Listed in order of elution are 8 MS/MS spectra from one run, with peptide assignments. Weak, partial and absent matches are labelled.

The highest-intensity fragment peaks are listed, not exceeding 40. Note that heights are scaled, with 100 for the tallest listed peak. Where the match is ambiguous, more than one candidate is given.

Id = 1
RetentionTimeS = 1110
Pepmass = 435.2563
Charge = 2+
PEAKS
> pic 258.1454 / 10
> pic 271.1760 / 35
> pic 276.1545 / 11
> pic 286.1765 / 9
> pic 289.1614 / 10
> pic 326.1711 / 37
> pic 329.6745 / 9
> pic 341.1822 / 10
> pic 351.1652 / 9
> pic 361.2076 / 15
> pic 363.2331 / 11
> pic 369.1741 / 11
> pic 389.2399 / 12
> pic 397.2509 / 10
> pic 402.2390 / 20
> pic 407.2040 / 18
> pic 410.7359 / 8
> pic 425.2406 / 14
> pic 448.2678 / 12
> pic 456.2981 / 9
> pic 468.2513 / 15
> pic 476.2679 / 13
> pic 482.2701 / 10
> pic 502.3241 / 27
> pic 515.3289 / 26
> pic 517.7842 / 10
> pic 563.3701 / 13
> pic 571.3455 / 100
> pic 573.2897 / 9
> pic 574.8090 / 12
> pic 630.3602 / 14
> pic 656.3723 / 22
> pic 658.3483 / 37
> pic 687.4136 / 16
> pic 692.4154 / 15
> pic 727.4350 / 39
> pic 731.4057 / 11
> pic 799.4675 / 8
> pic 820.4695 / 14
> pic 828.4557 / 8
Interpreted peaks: {"571.3455": "y5", "727.4350": "y7", "326.1711": "internal-PID", "361.2076": "y3", "425.2406": "internal-VPID", "286.1765": "y5++"}
Interpretation: AAGVPIDVK (40%)

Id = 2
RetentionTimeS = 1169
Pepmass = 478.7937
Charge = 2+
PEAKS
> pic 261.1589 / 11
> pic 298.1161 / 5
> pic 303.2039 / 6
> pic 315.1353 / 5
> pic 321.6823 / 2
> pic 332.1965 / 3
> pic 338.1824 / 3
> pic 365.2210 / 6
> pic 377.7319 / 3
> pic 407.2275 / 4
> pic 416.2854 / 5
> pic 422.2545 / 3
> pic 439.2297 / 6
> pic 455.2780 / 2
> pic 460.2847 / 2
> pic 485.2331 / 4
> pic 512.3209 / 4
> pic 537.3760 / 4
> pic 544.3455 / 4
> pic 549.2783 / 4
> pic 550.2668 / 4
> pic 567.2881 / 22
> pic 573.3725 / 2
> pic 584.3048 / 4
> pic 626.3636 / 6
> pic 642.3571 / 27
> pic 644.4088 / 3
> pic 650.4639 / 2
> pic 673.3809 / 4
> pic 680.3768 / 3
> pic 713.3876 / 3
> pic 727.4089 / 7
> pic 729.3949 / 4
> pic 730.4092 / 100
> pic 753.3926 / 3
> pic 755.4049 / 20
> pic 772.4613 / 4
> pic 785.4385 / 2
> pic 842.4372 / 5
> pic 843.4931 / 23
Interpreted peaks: {"843.4931": "y8", "772.4613": "y7", "644.4088": "y6", "377.7319": "y7-H2O++", "422.2545": "y8++", "460.2847": "y4", "573.3725": "y5"}
Interpretation: LAQAILATR (75%)

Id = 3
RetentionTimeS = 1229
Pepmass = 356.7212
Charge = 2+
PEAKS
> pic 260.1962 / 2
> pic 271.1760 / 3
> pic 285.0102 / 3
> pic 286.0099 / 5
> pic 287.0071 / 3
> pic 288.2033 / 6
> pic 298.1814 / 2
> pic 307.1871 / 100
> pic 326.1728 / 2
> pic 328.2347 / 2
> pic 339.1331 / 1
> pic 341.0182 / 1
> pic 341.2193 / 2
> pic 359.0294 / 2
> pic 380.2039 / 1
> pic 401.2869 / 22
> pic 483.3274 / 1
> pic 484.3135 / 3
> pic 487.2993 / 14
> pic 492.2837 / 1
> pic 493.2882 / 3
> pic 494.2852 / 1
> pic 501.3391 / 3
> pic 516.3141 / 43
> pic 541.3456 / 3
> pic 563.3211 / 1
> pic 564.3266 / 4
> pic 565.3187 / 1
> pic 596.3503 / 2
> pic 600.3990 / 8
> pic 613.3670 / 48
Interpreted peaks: no ion series assigned
Interpretation: no peptide assigned

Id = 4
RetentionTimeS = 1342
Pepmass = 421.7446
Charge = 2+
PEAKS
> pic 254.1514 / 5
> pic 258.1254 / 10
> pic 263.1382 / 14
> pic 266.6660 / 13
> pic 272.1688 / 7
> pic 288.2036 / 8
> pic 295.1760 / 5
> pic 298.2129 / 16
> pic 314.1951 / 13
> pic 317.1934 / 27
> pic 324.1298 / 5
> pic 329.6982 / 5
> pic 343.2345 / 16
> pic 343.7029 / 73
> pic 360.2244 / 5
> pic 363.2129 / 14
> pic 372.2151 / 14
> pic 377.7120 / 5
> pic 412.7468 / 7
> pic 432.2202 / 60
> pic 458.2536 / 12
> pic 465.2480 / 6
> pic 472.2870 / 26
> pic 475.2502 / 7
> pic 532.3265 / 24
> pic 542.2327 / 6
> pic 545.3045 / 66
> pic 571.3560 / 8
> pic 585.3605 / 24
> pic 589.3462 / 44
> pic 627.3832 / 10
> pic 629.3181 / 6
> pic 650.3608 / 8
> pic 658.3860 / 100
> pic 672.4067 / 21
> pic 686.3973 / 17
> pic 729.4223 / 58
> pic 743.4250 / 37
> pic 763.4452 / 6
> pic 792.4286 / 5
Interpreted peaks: {"343.7029": "y6++", "589.3462": "y5", "743.4250": "y7", "532.3265": "y4", "686.3973": "y6", "372.2151": "y7++", "266.6660": "y4++", "288.2036": "y2", "650.3608": "b7-H2O", "412.7468": "precursor-H2O++", "295.1760": "y5++", "254.1514": "b3"}
Interpretation: VGPGPFLR (60%)

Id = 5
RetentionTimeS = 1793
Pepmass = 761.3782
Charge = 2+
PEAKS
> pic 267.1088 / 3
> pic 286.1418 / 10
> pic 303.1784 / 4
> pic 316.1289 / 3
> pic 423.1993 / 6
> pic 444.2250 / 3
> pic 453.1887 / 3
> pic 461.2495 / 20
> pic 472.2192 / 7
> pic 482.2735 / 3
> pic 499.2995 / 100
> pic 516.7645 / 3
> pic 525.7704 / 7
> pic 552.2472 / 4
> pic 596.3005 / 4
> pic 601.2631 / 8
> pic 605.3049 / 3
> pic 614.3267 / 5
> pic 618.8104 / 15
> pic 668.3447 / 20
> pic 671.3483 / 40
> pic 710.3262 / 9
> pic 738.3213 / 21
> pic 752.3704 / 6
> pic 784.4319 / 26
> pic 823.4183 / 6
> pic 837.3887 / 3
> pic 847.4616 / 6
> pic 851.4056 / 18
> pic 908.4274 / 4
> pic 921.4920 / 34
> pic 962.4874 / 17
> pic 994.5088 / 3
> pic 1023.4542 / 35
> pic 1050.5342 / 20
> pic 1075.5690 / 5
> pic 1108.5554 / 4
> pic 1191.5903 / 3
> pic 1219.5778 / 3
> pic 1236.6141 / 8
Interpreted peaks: no ion series assigned
Interpretation: not identified

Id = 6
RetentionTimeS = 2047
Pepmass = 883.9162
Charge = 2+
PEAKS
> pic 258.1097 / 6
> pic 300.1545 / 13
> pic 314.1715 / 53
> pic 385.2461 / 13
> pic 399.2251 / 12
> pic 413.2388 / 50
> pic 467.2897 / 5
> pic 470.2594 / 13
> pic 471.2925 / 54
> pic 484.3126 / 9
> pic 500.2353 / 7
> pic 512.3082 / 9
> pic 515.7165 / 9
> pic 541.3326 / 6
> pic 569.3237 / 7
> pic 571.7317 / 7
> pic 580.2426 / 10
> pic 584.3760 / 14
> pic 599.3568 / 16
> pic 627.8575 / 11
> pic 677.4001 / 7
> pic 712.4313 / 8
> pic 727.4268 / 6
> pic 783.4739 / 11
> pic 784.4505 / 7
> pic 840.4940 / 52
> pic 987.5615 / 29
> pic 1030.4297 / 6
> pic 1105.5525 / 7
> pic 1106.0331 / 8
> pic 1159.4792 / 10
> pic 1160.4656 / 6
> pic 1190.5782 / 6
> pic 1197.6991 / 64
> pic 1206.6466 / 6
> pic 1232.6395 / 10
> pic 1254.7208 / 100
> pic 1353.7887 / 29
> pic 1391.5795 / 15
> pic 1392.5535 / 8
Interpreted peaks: no ion series assigned
Interpretation: no peptide assigned

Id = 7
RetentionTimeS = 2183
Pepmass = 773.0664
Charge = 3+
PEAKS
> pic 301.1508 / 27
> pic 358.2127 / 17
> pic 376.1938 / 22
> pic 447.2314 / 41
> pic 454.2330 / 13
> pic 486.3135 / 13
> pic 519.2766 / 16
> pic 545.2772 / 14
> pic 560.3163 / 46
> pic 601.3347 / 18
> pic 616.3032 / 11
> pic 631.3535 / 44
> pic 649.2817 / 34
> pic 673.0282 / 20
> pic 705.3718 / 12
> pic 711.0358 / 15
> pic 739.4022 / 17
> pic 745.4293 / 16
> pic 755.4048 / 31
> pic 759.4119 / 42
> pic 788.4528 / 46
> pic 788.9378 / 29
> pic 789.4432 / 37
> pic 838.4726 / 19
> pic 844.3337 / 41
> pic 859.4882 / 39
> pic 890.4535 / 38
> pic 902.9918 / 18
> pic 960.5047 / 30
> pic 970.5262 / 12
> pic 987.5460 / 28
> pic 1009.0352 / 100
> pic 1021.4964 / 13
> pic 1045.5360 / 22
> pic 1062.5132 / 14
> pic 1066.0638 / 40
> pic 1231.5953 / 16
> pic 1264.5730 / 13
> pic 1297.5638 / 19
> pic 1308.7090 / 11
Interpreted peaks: no ion series assigned
Interpretation: no peptide assigned
Several fragments fit a peptide of similar m/z: IGGDEDEQPLNEMMQAIASNR [z=3] - y3 376.1938, y4 447.2314, y5 560.3163, y6 631.3535, y7 759.4119, b8 844.3337, y8 890.4535, y9 1021.4964, y11 1264.5730

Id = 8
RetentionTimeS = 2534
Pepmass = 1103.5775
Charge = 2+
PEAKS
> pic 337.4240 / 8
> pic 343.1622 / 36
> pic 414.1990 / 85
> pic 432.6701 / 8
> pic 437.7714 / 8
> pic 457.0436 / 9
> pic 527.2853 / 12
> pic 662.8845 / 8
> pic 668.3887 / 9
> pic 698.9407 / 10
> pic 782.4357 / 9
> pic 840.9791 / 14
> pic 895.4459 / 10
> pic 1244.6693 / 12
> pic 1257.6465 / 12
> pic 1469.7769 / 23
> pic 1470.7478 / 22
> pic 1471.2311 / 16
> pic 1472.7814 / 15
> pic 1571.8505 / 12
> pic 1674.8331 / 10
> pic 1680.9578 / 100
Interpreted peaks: no ion series assigned
Interpretation: unassigned

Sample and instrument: The sample is from Myxococcus xanthus DK 1622. Recorded for this sample: strain: DK1622 background; material: cells. Proteolysis was carried out with trypsin. Run on Orbitrap Exploris 480, fragmented with HCD.